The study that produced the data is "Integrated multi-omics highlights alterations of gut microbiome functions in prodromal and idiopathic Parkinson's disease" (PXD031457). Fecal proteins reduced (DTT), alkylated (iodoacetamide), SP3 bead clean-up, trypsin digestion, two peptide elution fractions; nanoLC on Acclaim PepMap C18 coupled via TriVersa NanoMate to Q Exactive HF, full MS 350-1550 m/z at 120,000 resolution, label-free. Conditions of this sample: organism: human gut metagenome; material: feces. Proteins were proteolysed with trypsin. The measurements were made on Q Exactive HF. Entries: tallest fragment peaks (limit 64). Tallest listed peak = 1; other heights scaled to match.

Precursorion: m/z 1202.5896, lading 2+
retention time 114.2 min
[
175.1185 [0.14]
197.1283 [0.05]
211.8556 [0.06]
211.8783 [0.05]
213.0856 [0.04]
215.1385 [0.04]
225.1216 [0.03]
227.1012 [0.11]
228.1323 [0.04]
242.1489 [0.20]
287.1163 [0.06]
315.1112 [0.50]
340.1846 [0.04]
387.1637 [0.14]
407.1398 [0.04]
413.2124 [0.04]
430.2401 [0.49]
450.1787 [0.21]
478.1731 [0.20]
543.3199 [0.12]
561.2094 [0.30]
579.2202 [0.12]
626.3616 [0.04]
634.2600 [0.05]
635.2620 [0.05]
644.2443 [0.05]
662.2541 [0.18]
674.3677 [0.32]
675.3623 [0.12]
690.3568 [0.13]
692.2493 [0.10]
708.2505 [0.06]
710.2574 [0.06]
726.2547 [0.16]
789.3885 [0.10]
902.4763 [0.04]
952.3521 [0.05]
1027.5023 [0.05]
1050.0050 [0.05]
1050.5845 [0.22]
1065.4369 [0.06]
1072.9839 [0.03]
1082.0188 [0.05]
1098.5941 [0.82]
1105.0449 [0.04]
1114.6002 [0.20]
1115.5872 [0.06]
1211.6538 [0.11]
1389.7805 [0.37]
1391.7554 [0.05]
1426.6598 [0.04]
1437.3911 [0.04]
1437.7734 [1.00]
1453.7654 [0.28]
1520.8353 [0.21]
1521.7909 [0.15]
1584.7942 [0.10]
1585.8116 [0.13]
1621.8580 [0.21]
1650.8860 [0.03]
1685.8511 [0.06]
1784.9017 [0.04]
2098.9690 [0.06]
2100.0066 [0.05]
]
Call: LQPGC[Carbamidomethyl]YTM[Oxidation]PEIPVIDMLPGTR (99%)
Monoisotopic mass: 2403.1637 Da
Matched intensity: 52%
Peaks accounted for:
* 175.1185 = y1+
* 430.2401 = y4+
* 543.3199 = y5+
* 674.3677 = y6+
* 789.3885 = y7+
* 902.4763 = y8+
* 1098.5941 = y10+
* 1437.7734 = y13+
* 1584.7942 = y14+
* 1685.8511 = y15+
* 1082.0188 = y19++
* 242.1489 = b2+
* 413.2124 = y4-NH3+
* 1621.8580 = y15-CH4SO+
* 225.1216 = b2-NH3+
* 315.1112 = int PGC[Carbamidomethyl]
* 340.1846 = int PEI
* 478.1731 = int PGC[Carbamidomethyl]Y
* 579.2202 = int PGC[Carbamidomethyl]YT
* 726.2547 = int PGC[Carbamidomethyl]YTM[Oxidation]